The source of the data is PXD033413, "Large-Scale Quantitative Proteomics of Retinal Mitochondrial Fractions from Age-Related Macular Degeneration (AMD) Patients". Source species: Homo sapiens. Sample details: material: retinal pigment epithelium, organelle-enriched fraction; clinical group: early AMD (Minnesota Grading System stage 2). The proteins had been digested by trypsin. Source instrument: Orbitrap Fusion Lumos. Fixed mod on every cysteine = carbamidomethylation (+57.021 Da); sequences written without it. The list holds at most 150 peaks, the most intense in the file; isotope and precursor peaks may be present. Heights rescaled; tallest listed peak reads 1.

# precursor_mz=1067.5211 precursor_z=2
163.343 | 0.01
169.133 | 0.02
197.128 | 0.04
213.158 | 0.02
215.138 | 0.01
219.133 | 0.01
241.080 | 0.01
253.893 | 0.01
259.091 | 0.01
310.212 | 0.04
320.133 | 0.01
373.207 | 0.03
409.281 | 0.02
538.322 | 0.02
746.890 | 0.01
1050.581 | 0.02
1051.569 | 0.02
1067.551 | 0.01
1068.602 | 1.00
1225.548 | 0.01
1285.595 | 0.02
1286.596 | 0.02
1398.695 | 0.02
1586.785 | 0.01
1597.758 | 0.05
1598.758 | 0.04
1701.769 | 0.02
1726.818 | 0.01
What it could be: {"EELEEEQRIELTSDLTSL": "90%"}
PTMs: none
Mass error: -2.3 ppm
Taxon: Homo sapiens
Residues whose order the peaks leave open: L3-E10, T12-S13, L15-T16, S17-L18
Identified fragments:
219.133 y2
259.091 b2
1285.595 b10
1398.695 b11
1586.785 b13
1701.769 b14
241.080 b2-18
1286.596 b10 13C